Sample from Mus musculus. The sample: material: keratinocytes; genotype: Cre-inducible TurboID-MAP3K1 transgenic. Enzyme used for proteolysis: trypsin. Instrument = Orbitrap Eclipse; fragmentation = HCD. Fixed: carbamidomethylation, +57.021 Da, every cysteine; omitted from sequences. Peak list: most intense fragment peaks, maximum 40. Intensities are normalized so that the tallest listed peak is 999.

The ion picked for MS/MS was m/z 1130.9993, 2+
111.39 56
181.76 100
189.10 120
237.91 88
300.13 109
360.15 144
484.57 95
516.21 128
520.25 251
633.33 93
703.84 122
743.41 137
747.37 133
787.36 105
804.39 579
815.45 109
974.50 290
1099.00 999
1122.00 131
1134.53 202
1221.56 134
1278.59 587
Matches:
1. (pyro)-QFTSSSSM(ox)KGSCGIGGGIGGGSSR: fairly high, 90%
Formula: C89H145N29O36S2
Theoretical neutral mass: 2259.9848 Da
Intensity explained: 78%
Backbone bonds with an ion: 10 of 23
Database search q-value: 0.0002
Fragment annotation:
111.39 56 ?
181.76 100 ?
189.10 120 ?
237.91 88 ?
300.13 109 ?
360.15 144 b3
484.57 95 ?
516.21 128 b5-H2O
520.25 251 y6
633.33 93 y7
703.84 122 y16 2+
743.41 137 ?
747.37 133 y9
787.36 105 ?
804.39 579 y10
815.45 109 ?
974.50 290 y12
1099.00 999 precursor-CH4SO 2+
1122.00 131 ?
1134.53 202 y13
1221.56 134 y14
1278.59 587 y15